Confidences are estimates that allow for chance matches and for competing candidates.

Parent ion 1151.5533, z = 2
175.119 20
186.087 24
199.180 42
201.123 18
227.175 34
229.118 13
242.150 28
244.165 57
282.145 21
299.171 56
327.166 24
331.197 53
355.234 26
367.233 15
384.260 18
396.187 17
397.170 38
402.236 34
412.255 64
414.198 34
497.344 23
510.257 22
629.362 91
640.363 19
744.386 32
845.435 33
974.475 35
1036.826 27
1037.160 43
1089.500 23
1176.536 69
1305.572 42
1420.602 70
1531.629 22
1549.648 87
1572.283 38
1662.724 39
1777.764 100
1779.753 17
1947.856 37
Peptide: ILQGIDLEDESDETDGGIASPK
Estimated probability: 99%
Alternatives: n/a
Modified residues: none
Elemental formula: C96H156N24O41
Calculated monoisotopic mass: 2301.0860 Da
Source protein: Adducin related protein (G4V7X9)
Residues: 578-599
Organism: Schistosoma mansoni
Observed mass: 2301.092 Da
Annotated peaks: 186.087 [int QG]; 199.180 [a2]; 201.123 [int ID-CO]; 227.175 [b2]; 229.118 [int ID]; 242.150 [int LQ]; 244.165 [y2]; 299.171 [int LQG]; 331.197 [y3]; 355.234 [b3]; 384.260 [a4]; 402.236 [y4]; 412.255 [b4]; 414.198 [int QGID]; 629.362 [y7]; 640.363 [b6]; 744.386 [y8]; 845.435 [y9]; 974.475 [y10]; 1089.500 [y11]; 1176.536 [y12]; 1305.572 [y13]; 1420.602 [y14]; 1531.629 [y15-H2O]; 1549.648 [y15]; 1662.724 [y16]; 1777.764 [y17]; 1947.856 [y19]

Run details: In terms of species, the sample is from Schistosoma mansoni. Conditions of this sample: material: esophageal fragment; time: adult, 45 days after mouse infection. Digestion protease: trypsin.